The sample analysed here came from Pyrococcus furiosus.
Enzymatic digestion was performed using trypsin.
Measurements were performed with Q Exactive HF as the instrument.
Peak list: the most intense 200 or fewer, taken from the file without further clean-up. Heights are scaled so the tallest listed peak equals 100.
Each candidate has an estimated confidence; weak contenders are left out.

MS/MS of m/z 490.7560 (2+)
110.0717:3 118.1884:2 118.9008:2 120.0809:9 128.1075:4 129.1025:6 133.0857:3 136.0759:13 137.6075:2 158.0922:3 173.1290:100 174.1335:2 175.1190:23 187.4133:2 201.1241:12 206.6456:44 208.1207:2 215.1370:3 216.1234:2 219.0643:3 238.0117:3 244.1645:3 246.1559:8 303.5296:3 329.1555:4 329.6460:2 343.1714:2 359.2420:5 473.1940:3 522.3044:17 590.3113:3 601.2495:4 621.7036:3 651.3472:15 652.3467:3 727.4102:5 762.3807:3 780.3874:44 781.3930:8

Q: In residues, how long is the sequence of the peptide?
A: Residues: 8.

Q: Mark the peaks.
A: 173.13 a2, 780.39 y6, 175.12 y1, 522.30 y4, 651.35 y5, 136.08 immonium Y, 201.12 b2, 781.39 y6 iso1, 246.16 y2, 359.24 y3, 762.38 y6-H2O, 158.09 y1-NH3, 652.35 y5 iso1, 174.13 a2 iso1

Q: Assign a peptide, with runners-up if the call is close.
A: SLEEYLAR
Confidence in the match: 99%